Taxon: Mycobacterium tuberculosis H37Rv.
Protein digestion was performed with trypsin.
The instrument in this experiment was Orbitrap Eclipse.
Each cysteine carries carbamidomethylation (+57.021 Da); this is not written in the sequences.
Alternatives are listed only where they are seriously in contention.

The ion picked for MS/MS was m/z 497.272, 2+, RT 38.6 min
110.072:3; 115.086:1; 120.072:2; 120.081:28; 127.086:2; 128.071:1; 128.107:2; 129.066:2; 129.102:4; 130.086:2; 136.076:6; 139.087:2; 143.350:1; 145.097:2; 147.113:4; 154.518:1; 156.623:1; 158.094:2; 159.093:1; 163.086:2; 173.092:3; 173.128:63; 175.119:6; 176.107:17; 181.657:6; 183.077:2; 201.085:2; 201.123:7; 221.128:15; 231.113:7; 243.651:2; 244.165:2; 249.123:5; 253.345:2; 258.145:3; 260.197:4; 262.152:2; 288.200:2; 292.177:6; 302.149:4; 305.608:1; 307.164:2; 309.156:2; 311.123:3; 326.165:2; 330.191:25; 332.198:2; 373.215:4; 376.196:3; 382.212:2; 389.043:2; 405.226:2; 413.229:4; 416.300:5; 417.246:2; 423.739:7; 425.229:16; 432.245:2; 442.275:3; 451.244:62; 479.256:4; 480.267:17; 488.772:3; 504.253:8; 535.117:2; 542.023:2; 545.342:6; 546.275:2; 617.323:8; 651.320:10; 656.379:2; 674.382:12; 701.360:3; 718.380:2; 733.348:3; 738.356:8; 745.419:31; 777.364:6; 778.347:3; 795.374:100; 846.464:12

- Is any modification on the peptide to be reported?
  None to report.

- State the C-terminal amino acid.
  K = lysine.

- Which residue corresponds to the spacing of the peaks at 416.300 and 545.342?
  It works out to 129.042, which fits glutamate (E) (residue mass 129.043).

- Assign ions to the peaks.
  147.113 = y1, 416.300 = y3, 545.342 = y4, 674.382 = y5, 745.419 = y6, 373.215 = y6²⁺, 846.464 = y7, 423.739 = y7²⁺, 249.123 = b2, 129.102 = y1-H2O, 130.086 = y1-NH3, 656.379 = y5-H2O, 231.113 = b2-H2O, 302.149 = b3-H2O, 221.128 = a2, 120.081 = imm(F)

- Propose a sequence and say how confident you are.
  1. FTAEELRK, secure, 99%
Another precursor seems to contribute: SIGSFQNSR/2 at m/z 498.25, with 175.119 = y1, 201.123 = b2, 258.145 = b3, 262.152 = y2, 376.196 = y3, 504.253 = y4, 651.320 = y5, 738.356 = y6, 795.374 = y7